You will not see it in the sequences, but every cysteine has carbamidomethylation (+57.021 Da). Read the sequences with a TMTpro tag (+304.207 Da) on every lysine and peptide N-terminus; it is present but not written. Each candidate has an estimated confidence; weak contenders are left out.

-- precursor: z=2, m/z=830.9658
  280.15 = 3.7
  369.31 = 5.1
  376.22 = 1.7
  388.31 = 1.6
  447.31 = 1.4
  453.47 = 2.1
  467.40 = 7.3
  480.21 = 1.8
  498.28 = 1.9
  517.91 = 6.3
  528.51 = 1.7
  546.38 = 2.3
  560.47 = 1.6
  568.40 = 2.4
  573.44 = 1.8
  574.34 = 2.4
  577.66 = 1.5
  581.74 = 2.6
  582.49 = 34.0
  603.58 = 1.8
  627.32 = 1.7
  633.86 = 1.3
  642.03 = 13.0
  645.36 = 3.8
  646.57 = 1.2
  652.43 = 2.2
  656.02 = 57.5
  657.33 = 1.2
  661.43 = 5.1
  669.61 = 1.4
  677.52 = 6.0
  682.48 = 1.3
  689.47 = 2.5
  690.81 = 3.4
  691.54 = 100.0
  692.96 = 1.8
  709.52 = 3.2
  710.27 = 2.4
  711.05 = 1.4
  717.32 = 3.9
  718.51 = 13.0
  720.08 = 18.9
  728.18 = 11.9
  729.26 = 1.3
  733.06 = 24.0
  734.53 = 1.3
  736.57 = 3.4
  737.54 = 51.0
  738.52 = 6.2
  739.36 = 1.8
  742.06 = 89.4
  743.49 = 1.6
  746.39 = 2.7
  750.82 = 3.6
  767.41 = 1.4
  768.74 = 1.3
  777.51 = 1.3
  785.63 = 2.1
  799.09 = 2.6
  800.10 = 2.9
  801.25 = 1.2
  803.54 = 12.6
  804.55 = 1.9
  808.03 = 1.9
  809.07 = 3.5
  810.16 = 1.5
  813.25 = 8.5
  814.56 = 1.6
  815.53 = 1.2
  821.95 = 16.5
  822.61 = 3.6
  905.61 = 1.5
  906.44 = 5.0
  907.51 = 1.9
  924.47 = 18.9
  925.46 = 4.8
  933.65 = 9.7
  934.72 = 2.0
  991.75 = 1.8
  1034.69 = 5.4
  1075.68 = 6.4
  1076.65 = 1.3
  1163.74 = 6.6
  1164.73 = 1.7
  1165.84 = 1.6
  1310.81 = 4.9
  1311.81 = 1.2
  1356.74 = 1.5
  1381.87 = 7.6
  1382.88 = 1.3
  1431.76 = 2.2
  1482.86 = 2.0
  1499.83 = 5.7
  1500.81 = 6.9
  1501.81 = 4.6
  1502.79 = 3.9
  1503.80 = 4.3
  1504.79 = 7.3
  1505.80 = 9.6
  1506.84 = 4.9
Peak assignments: 280.15 [y2], 582.49 [b5++], 656.02 [b6++], 691.54 [b7++], 709.52 [a1], 710.27 [y6-H2O], 728.18 [y6], 729.26 [y6 13C], 733.06 [b8-H2O++], 737.54 [b1], 738.52 [b1 13C], 742.06 [b8++], 821.95 [prec-H2O++], 906.44 [y8-H2O], 907.51 [y8-H2O 13C], 924.47 [y8], 925.46 [y8 13C], 933.65 [b3], 934.72 [b3 13C], 1034.69 [b4], 1163.74 [b5], 1164.73 [b5 13C], 1310.81 [b6], 1311.81 [b6 13C], 1381.87 [b7], 1382.88 [b7 13C], 1482.86 [b8]
Top candidate: KPVTEFATC
Confidence in the match: secure, 99%
Modifications: only the fixed ones
Chemical formula: C62[13C]14H123N13[15N]4O21S
Calculated mass: 1659.9151 Da
Share of listed intensity explained: 65%
Backbone bonds with an ion: 7 of 8
Specificity: one end was not made by the enzyme

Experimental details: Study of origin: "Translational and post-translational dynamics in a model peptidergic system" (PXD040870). The biological source of the sample is Rattus norvegicus. Experimental condition: strain: Sprague Dawley; material: supraoptic nucleus (neuronal cell bodies); group: treatments mixed within TMT plex: control and 48 h water deprivation; fraction: 12. Digest: trypsin. Instrument = Orbitrap Fusion Lumos; fragmentation = CID. The fragment scans are low resolution (about ±0.5 m/z).